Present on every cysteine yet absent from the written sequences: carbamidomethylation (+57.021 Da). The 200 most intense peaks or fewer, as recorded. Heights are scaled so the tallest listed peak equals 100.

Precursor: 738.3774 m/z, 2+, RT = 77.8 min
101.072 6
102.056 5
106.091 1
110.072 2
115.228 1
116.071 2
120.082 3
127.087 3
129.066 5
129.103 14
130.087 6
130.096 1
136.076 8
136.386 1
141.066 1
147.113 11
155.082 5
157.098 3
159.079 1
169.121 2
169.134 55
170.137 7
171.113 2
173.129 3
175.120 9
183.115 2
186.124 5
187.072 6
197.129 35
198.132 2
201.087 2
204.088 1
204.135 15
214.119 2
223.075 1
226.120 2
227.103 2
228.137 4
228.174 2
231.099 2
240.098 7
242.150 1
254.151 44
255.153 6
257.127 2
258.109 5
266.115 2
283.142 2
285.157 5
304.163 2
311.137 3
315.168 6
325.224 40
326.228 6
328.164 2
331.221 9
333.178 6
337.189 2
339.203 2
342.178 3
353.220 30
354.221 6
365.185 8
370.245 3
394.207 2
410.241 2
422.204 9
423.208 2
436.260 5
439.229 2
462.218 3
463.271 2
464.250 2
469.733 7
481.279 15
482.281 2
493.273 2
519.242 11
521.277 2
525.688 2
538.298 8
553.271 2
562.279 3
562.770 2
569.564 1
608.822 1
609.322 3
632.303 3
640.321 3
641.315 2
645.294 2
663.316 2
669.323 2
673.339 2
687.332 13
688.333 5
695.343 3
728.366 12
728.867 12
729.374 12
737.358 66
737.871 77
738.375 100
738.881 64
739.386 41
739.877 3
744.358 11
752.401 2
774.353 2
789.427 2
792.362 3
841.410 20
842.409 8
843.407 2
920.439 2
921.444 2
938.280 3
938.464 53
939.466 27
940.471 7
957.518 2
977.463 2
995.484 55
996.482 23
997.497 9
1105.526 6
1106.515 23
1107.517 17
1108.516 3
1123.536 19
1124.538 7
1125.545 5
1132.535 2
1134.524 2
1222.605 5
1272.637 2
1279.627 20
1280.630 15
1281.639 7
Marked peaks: 101.072 = imm(Q) | 102.056 = imm(E) | 127.087 = internal GP-CO | 129.066 = internal AG | 129.103 = y_1-H2O | 130.087 = y_1-NH3 | 147.113 = y_1 | 155.082 = internal GP | 157.098 = internal VG | 159.079 = internal GE-CO | 169.134 = a_2 | 170.137 = a_2 M+1 | 186.124 = y_2-H2O | 187.072 = internal GE | 197.129 = b_2 | 198.132 = b_2 M+1 | 204.135 = y_2 | 226.120 = internal GPA | 228.137 = internal VQ | 240.098 = internal AGE-H2O | 254.151 = b_3 | 255.153 = b_3 M+1 | 258.109 = internal AGE | 283.142 = internal QGP | 285.157 = internal GVQ | 315.168 = y_3-H2O | 325.224 = a_4 | 326.228 = a_4 M+1 | 333.178 = y_3 | 342.178 = internal GVQG | 353.220 = b_4 | 354.221 = b_4 M+1 | 462.218 = y_4 | 463.271 = b_5-H2O | 464.250 = b_5-NH3 | 469.733 = y_10²⁺ | 481.279 = b_5 | 482.281 = b_5 M+1 | 519.242 = y_5 | 521.277 = b_6-NH3 | 538.298 = b_6 | 553.271 = y_12-H2O²⁺ | 562.279 = y_12²⁺ | 640.321 = y_14²⁺ | 669.323 = y_7-H2O | 687.332 = y_7 | 688.333 = y_7 M+1 | 729.374 = parent-H2O²⁺ | 744.358 = y_8 | 789.427 = b_9 | 841.410 = y_9 | 842.409 = y_9 M+1 | 843.407 = y_9 M+2 | 920.439 = y_10-H2O | 921.444 = y_10-NH3 | 938.464 = y_10 | 939.466 = y_10 M+1 | 940.471 = y_10 M+2 | 957.518 = b_11 | 977.463 = y_11-H2O | 995.484 = y_11 | 996.482 = y_11 M+1 | 1105.526 = y_12-H2O | 1106.515 = y_12-NH3 | 1107.517 = y_12-NH3 M+1 | 1108.516 = y_12-NH3 M+2 | 1123.536 = y_12 | 1124.538 = y_12 M+1 | 1125.545 = y_12 M+2 | 1222.605 = y_13 | 1272.637 = b_14 | 1279.627 = y_14 | 1280.630 = y_14 M+1 | 1281.639 = y_14 M+2
Sequence: PVGVQGPPGPAGEEGK (confidence 99%)
Chemical formula: C64H102N18O22 | Share of listed intensity explained: 60% | Cleavages seen: 13 of 15 | Protein: Collagen alpha-1(I) chain (COL1A1, P02452) | Measured neutral mass: 1474.740 Da | Residues whose order the peaks leave open: P1-V2, P10-A11

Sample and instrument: The origin of the sample is Homo sapiens. Sample details: material: cells; extract: HLA class I bound peptides (immunoprecipitation); fraction: SCX fraction 1. Fragmentation technique: HCD.